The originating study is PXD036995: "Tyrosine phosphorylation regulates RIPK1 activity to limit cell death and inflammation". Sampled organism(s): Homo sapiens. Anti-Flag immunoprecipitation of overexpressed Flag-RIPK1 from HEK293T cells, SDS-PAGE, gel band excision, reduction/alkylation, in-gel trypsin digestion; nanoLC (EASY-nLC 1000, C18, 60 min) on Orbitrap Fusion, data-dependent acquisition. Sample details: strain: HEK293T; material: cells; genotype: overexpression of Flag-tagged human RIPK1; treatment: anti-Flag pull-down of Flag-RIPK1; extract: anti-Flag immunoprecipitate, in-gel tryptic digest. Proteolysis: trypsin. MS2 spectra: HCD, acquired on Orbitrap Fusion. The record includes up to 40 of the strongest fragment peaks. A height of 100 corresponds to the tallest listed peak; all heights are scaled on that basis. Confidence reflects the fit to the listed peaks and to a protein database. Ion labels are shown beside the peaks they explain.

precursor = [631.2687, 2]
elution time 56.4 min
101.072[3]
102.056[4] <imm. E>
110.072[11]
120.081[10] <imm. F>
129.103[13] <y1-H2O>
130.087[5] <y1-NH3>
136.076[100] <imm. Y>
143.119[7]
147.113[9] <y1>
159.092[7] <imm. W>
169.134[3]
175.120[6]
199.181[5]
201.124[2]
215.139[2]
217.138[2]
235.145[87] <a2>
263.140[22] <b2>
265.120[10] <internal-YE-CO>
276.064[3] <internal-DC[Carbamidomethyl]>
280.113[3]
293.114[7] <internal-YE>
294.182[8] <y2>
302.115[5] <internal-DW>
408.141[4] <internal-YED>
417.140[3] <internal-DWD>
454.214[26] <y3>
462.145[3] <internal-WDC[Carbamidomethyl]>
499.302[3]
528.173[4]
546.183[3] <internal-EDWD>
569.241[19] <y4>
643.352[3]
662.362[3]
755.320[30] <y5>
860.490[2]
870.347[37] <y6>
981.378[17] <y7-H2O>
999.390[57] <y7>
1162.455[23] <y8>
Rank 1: VYEDWDC[Carbamidomethyl]FK [0.99]
Modified residues: carbamidomethylation on C7 | Mass error: +8.5 ppm | Intensity explained: 90% | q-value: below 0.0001 | Order not fixed by the main ion series: none